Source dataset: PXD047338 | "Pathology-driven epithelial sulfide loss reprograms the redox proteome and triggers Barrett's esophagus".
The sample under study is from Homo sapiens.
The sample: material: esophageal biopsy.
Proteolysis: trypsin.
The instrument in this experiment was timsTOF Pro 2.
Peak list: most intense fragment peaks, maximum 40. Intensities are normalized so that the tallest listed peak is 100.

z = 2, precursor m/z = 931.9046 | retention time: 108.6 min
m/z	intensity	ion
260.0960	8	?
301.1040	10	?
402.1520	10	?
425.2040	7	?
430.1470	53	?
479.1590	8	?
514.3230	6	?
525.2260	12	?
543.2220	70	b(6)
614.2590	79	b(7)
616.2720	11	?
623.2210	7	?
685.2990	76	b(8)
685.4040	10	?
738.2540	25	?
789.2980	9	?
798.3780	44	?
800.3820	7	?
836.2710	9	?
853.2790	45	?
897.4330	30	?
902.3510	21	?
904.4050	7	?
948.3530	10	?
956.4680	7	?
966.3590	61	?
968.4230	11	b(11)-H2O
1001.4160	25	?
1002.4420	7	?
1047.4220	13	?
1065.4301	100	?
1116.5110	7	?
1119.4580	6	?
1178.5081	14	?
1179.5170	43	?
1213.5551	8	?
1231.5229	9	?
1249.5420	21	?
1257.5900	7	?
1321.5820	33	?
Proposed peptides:
#1 [+42.0106]-SGNGNAAATAEENSPKM[+15.9949]R [0.60]
Precursor neutral mass: 1861.795 Da